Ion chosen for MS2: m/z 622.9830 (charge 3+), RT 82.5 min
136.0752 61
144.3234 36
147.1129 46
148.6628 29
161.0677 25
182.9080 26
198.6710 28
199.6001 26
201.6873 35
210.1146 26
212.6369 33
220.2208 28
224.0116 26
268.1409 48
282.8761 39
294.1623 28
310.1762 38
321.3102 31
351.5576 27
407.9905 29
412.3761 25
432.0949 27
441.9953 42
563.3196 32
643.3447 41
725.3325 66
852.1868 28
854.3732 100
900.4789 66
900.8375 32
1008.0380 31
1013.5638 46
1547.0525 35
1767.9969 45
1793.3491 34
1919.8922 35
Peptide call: QRPNNDELSGLYGLYK (prob. 0.90)
Modified residues: none | Explained intensity: 38% | Backbone bonds with an ion: 6 of 15 | Taxon: Sparus aurata | Measured neutral mass: 1865.927 Da
Labelled peaks:
136.0752 61 [Imm-Y]
144.3234 36 [n/a]
147.1129 46 [y1]
148.6628 29 [n/a]
161.0677 25 [n/a]
182.9080 26 [n/a]
198.6710 28 [n/a]
199.6001 26 [n/a]
201.6873 35 [n/a]
210.1146 26 [n/a]
212.6369 33 [n/a]
220.2208 28 [n/a]
224.0116 26 [n/a]
268.1409 48 [b2-NH3]
282.8761 39 [n/a]
294.1623 28 [n/a]
310.1762 38 [y2]
321.3102 31 [n/a]
351.5576 27 [n/a]
407.9905 29 [n/a]
412.3761 25 [n/a]
432.0949 27 [n/a]
441.9953 42 [n/a]
563.3196 32 [n/a]
643.3447 41 [y5]
725.3325 66 [b6]
852.1868 28 [n/a]
854.3732 100 [b7]
900.4789 66 [y8]
900.8375 32 [n/a]
1008.0380 31 [n/a]
1013.5638 46 [y9]
1547.0525 35 [n/a]
1767.9969 45 [n/a]
1793.3491 34 [n/a]
1919.8922 35 [n/a]

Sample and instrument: Sample origin: Sparus aurata. Sample conditions: material: skin mucus; treatment: hypoxia. The enzyme used for digestion was trypsin. Analysis was carried out on Q Exactive.